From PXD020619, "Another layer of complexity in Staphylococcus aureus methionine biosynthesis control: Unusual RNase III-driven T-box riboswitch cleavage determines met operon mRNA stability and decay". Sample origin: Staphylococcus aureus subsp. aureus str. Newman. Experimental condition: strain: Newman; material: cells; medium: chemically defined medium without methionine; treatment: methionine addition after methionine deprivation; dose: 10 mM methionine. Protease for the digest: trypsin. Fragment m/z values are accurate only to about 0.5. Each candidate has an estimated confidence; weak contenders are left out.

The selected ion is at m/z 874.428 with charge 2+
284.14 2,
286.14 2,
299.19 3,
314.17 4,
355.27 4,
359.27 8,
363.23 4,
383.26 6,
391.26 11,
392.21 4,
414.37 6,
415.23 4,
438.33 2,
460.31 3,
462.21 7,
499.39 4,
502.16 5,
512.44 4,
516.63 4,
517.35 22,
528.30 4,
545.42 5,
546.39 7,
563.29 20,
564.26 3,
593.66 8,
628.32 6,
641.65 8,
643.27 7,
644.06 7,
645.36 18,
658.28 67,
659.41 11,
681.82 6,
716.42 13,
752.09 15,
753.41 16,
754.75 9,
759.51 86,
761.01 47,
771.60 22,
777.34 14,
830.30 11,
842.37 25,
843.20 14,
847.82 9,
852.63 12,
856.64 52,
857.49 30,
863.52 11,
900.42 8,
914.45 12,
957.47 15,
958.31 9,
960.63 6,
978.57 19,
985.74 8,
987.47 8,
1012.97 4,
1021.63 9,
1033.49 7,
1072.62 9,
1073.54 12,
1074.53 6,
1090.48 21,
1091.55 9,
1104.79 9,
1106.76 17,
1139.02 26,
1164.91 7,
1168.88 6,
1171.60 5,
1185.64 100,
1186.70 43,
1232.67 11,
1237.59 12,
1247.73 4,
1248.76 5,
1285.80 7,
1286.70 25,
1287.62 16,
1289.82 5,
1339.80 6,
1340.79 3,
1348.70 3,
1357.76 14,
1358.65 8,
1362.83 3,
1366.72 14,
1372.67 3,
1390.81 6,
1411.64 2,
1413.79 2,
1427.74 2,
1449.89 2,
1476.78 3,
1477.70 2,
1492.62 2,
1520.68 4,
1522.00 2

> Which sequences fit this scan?
  NLYATPTSELPFDNR[+10.0083] (high, 99%)

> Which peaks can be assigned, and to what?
{"299.19": "y2", "363.23": "a3", "391.26": "b3", "392.21": "b3 isotope", "414.37": "y3", "462.21": "b4", "546.39": "b5-NH3", "563.29": "b5", "564.26": "b5 isotope", "593.66": "y10 2+", "643.27": "b6-NH3", "658.28": "y5", "659.41": "y5 isotope", "752.09": "y13-H2O 2+", "753.41": "y6-H2O", "761.01": "y13 2+", "771.60": "y6", "830.30": "b8-H2O", "900.42": "y7", "987.47": "y8", "1072.62": "b10-H2O", "1073.54": "b10-NH3", "1074.53": "b10-NH3 isotope", "1090.48": "b10", "1091.55": "b10 isotope", "1185.64": "y10", "1186.70": "y10 isotope", "1286.70": "y11", "1287.62": "y11 isotope", "1339.80": "y12-H2O", "1357.76": "y12", "1358.65": "y12 isotope", "1449.89": "b13", "1520.68": "y13"}

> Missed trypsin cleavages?
Count: 0.

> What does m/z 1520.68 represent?
m/z 1520.68 = y13; the last 13 residues (YATPTSELPFDNR), charge 1+.

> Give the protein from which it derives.
Metallo-beta-lactamase superfamily protein (NWMN_2512, A0A0H3KAL6), residues 22 to 36.